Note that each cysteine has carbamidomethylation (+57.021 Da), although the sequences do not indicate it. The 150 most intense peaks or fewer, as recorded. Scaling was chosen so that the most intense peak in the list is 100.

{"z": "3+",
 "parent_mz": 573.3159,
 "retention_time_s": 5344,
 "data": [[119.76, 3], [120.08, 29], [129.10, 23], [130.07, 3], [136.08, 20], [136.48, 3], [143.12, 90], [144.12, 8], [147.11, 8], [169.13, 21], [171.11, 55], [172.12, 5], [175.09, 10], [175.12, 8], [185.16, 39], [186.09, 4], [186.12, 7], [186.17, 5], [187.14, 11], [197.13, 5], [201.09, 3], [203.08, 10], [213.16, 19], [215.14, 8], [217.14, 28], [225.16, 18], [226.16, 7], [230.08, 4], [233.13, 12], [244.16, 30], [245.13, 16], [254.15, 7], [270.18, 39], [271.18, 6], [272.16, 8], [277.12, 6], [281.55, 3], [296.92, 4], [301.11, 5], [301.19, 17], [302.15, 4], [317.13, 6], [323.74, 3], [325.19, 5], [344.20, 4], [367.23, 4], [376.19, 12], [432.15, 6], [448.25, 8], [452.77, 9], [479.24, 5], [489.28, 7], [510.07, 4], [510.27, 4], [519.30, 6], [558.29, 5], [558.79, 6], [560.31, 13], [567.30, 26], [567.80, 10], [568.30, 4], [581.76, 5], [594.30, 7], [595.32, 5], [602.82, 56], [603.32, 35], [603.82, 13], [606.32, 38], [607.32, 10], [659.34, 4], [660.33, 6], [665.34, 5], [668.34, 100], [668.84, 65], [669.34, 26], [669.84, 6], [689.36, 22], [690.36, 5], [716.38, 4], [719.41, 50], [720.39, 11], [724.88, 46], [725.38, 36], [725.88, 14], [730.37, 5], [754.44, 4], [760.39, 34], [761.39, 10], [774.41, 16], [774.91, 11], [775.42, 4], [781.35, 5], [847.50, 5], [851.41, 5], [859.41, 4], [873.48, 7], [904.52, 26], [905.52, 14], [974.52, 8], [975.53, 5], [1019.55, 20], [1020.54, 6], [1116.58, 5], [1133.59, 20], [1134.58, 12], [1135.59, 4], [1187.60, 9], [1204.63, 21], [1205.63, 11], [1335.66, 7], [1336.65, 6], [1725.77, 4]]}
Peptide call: GLVIMANDGKISAFGPK
How sure: firm
Mods: none | Chemical formula: C77H128N20O22S | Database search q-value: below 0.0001 | Protein's organism: Bacillus atrophaeus | Measured neutral mass: 1716.926 Da | Order not fixed by the main ion series: G1-L2
What each peak is: y13(2+) 668.34, a2 143.12, y13(2+) M+1 668.84, y12(2+) 602.82, b2 171.11, y7 719.41, y14(2+) 724.88, internal LV-28 185.16, b3 270.18, y6 606.32, y14(2+) M+1 725.38, y12(2+) M+1 603.32, y2 244.16, imm. F 120.08, internal IM-28 217.14, y13(2+) M+2 669.34, y9 904.52, y11(2+) 567.30, y1-18 129.10, y12 1204.63, y11 1133.59, y10 1019.55, internal LV 213.16, y3 301.19, y15(2+) 774.41, internal IM 245.13, y14(2+) M+2 725.88, y9 M+1 905.52, y12(2+) M+2 603.82, y12 M+1 1205.63, y15(2+) M+1 774.91, y11(2+) M+1 567.80, internal MA 203.08, y6 M+1 607.32, internal MA-28 175.09, y9(2+) 452.77, y12-17 1187.60, internal ISA 272.16, a2 M+1 144.12, y4 448.25, y1 147.11, internal ISA-18 254.15, y13 1335.66, internal GK 186.12, y12-17(2+) 594.30, y2-18 226.16, b3 M+1 271.18, y13 M+1 1336.65, internal MAN 317.13, internal MAND 432.15, y5 519.30, y11-17(2+) 558.79, y13(2+) M+3 669.84, internal LV-28 M+1 186.17, y11-17 1116.58, y11-18(2+) 558.29, b2 M+1 172.12, y8 847.50, internal AND 301.11, y10(2+) 510.27, internal ND 230.08, y15(2+) M+2 775.42, y14-17(2+) 716.38, y11(2+) M+2 568.30, y13-18(2+) 659.34, internal FGP 302.15, internal VIM 344.20, internal AN 186.09

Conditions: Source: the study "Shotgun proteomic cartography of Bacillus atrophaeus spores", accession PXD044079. The sample derives from Bacillus atrophaeus ATCC 9372. Recorded for this sample: strain: ATCC 9372; material: spores; extract: SDS-PAGE single band, trypsin digest. Protease: trypsin. Mass spectrometer: Q Exactive HF.